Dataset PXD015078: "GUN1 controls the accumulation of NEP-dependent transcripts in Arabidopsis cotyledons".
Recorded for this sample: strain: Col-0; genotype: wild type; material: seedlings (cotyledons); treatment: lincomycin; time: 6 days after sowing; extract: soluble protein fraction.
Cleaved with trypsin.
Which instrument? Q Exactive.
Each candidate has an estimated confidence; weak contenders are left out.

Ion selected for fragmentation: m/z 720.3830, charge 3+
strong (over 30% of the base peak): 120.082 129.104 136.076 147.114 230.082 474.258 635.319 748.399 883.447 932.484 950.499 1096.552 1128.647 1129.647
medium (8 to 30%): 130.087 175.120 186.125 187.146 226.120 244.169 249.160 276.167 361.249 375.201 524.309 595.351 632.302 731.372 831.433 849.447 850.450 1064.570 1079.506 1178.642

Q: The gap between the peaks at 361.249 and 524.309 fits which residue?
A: Observed difference: 163.060. Matching residue: tyrosine (Y). Residue mass: 163.063.

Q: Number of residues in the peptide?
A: Number of residues: 18.

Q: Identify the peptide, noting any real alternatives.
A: LRDSYITTLNVC(+57.02)QAYTLK
Match confidence: 0.99

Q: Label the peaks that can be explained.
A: 129.104 (y1-H2O), 130.087 (y1-NH3), 136.076 (imm Y), 147.114 (y1), 361.249 (y3), 524.309 (y4), 595.351 (y5), 635.319 (b5), 731.372 (b6-NH3), 748.399 (b6), 831.433 (b7-H2O), 849.447 (b7), 850.450 (b7 M+1), 883.447 (y7), 932.484 (b8-H2O), 950.499 (b8), 1079.506 (y9-NH3), 1096.552 (y9)

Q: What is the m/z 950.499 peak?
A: m/z 950.499, ion b8, the first 8 residues (LRDSYITT), charge 1+.

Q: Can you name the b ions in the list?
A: b5, b6, b7 and b8.

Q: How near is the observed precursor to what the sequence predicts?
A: The theoretical value, m/z 720.3770, yields a relative error of +8.3 ppm.